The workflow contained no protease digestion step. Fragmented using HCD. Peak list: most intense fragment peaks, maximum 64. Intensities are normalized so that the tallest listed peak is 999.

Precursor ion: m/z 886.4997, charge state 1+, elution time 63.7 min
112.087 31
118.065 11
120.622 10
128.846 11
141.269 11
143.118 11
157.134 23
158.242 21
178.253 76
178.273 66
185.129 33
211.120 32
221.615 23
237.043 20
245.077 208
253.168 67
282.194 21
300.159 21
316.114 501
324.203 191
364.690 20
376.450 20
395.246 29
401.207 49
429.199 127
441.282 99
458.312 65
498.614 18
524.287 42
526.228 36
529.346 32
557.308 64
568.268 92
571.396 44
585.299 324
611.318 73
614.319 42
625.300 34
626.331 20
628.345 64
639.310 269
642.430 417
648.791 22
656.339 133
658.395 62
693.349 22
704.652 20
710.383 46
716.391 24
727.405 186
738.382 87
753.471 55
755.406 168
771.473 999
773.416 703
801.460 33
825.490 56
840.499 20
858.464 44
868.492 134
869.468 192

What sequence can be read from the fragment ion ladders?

The neutral mass calculated from the precursor m/z 886.4997 and charge 1+ is 885.492 Da.

y ions read from the C-terminal end; the starting point is water plus a proton (19.018):
y ion 458.312: +439.294 = a stretch that the mass alone does not identify
y ion 571.396: +113.084 = L/I
y ion 642.430: +71.034 = A
y ion 771.473: +129.043 = E
End of the y ladder to MH+: 115.03 = D

b ladder from the N-terminus, baseline proton = 1.007:
b2 245.077: +244.070 = possibly D + E, or M(+15.99) + P
b3 316.114: +71.037 = A
b4 429.199: +113.085 = L/I
b5 585.299: +156.100 = R
b6 656.339: +71.040 = A
b7 755.406: +99.067 = V
Subtracting water and the last b ion from MH+: 113.08 = L/I

The peptide matched here is DEAIRAVL; its mass is calculated as 885.492 Da. These steps cannot tell L from I.

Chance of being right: 0.99
Annotation: 458.31 = y4, 571.40 = y5, 642.43 = y6, 771.47 = y7, 245.08 = b2, 316.11 = b3, 429.20 = b4, 585.30 = b5, 656.34 = b6, 755.41 = b7, 441.28 = y4-NH3, 753.47 = y7-H2O, 568.27 = b5-NH3, 639.31 = b6-NH3, 738.38 = b7-NH3, 401.21 = a4, 557.31 = a5, 628.35 = a6, 868.49 = parent-H2O, 869.47 = parent-NH3, 157.13 = int AI-CO, 185.13 = int AI, 112.09 = Imm-R-NH3